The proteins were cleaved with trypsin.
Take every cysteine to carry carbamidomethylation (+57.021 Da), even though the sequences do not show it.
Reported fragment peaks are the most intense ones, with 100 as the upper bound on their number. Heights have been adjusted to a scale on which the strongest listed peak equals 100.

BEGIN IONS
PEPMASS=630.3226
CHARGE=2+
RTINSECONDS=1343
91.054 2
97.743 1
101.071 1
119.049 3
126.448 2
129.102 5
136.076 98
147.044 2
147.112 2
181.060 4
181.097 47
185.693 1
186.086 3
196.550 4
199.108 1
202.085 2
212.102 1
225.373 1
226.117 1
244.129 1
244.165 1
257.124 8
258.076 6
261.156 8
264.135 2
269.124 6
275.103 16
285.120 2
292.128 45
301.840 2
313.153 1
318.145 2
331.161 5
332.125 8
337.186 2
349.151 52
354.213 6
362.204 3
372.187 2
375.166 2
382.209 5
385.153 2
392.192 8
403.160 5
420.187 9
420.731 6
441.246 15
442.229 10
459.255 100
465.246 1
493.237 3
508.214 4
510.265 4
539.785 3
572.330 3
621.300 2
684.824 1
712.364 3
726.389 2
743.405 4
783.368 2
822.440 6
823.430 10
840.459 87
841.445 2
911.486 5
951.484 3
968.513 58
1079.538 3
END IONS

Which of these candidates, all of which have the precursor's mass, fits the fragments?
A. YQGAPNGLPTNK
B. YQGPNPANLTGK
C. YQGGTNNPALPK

Best fit: A
Matched b and y ions per candidate: 13 for A, 5 for B and 6 for C.

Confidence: firm, 99%
Marked peaks: 101.071 [immonium Q]; 129.102 [y1-H2O]; 136.076 [immonium Y]; 147.112 [y1]; 181.097 [int. PT-H2O]; 186.086 [int. QG]; 199.108 [int. PT]; 212.102 [int. PN]; 226.117 [int. GAP]; 244.129 [y2-NH3]; 257.124 [int. QGA]; 261.156 [y2]; 264.135 [a2]; 269.124 [int. PNG]; 275.103 [b2-NH3]; 292.128 [b2]; 332.125 [b3-NH3]; 349.151 [b3]; 362.204 [y3]; 382.209 [int. PNGL]; 392.192 [a4]; 403.160 [b4-NH3]; 420.187 [b4]; 420.731 [y8++]; 441.246 [y4-H2O]; 442.229 [y4-NH3]; 459.255 [y4]; 539.785 [y11-H2O++]; 572.330 [y5]; 726.389 [y7-NH3]; 743.405 [y7]; 783.368 [b8-H2O]; 822.440 [y8-H2O]; 823.430 [y8-NH3]; 840.459 [y8]; 911.486 [y9]; 951.484 [y10-NH3]; 968.513 [y10]; 1079.538 [y11-NH3]